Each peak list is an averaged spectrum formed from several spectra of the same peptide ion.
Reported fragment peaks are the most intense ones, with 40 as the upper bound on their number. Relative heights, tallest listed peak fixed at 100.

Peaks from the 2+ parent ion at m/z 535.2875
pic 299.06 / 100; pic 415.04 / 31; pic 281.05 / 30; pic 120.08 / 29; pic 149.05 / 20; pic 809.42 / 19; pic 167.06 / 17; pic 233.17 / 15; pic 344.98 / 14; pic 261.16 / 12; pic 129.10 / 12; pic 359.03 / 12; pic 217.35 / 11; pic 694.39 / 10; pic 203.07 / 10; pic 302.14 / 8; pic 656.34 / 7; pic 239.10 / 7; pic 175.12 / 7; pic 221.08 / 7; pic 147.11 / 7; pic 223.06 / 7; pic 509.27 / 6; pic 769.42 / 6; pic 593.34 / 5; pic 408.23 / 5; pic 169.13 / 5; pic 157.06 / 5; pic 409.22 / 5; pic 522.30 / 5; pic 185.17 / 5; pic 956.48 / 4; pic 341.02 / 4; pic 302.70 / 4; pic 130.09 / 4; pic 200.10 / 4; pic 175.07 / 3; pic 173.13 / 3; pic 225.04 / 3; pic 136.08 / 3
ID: LFDTAISFR
Certainty: 0.99
Monoisotopic mass: 1068.5604 Da
What each peak is:
pic 299.06 / 100 (?); pic 415.04 / 31 (?); pic 281.05 / 30 (?); pic 120.08 / 29 (imm F); pic 149.05 / 20 (?); pic 809.42 / 19 (y7+); pic 167.06 / 17 (?); pic 233.17 / 15 (a2+); pic 344.98 / 14 (?); pic 261.16 / 12 (b2+); pic 129.10 / 12 (?); pic 359.03 / 12 (?); pic 217.35 / 11 (?); pic 694.39 / 10 (y6+); pic 203.07 / 10 (?); pic 302.14 / 8 (?); pic 656.34 / 7 (?); pic 239.10 / 7 (?); pic 175.12 / 7 (y1+); pic 221.08 / 7 (?); pic 147.11 / 7 (?); pic 223.06 / 7 (?); pic 509.27 / 6 (?); pic 769.42 / 6 (?); pic 593.34 / 5 (y5+); pic 408.23 / 5 (?); pic 169.13 / 5 (?); pic 157.06 / 5 (?); pic 409.22 / 5 (y3+); pic 522.30 / 5 (y4+); pic 185.17 / 5 (?); pic 956.48 / 4 (y8+); pic 341.02 / 4 (?); pic 302.70 / 4 (?); pic 130.09 / 4 (?); pic 200.10 / 4 (?); pic 175.07 / 3 (?); pic 173.13 / 3 (?); pic 225.04 / 3 (?); pic 136.08 / 3 (?)

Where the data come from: The sample comes from Escherichia coli. Ions fragmented via HCD.